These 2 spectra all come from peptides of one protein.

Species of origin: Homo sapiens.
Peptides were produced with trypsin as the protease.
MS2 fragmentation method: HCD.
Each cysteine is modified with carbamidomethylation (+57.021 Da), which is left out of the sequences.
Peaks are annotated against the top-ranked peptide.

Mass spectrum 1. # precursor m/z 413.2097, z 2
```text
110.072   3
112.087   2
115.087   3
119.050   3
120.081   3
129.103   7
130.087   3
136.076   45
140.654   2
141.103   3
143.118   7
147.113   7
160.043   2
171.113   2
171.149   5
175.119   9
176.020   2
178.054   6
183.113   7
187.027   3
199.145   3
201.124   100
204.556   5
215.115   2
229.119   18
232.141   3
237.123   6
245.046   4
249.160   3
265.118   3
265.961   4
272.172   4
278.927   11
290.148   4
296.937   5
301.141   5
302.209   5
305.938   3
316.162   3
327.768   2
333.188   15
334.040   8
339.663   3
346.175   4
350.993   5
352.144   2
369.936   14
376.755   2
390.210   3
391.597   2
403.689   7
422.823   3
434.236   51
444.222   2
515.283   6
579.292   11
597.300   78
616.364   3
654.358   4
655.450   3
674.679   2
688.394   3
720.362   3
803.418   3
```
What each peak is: 112.087 = R-NH3 immonium | 136.076 = Y immonium | 175.119 = y1 | 201.124 = a2 | 215.115 = y2-NH3 | 229.119 = b2 | 232.141 = y2 | 237.123 = internal-YT-CO | 265.118 = internal-YT | 290.148 = y5-H2O 2+ | 316.162 = y3-NH3 | 333.188 = y3 | 434.236 = y4 | 579.292 = y5-H2O | 597.300 = y5
ID: DLYTTGR - 0.99

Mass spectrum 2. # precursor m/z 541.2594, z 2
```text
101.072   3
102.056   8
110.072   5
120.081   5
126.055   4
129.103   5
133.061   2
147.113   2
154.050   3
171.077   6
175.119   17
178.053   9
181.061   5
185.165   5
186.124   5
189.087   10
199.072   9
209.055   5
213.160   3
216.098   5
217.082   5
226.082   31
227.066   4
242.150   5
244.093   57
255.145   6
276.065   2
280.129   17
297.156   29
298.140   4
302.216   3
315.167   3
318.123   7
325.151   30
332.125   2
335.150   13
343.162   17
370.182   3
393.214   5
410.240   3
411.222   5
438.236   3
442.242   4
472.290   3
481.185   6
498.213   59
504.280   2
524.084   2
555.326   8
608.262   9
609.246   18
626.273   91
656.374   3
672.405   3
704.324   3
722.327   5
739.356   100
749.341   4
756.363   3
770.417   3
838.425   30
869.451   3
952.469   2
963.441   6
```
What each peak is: 101.072 = Q immonium | 102.056 = a1 | 175.119 = y1 | 185.165 = internal-VL-CO | 213.160 = internal-VL | 216.098 = a2 | 226.082 = b2-H2O | 227.066 = b2-NH3 | 242.150 = internal-LQ | 244.093 = b2 | 315.167 = a3 | 318.123 = y2-NH3 | 325.151 = b3-H2O | 335.150 = y2 | 343.162 = b3 | 370.182 = y5 2+ | 438.236 = b4-H2O | 481.185 = y3-NH3 | 498.213 = y3 | 504.280 = internal-VLQY | 608.262 = y4-H2O | 609.246 = y4-NH3 | 626.273 = y4 | 722.327 = y5-NH3 | 739.356 = y5 | 838.425 = y6 | 952.469 = y7
ID: ENVLQYCR - 0.99

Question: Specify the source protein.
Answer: Proliferation marker protein Ki-67 (MKI67, P46013).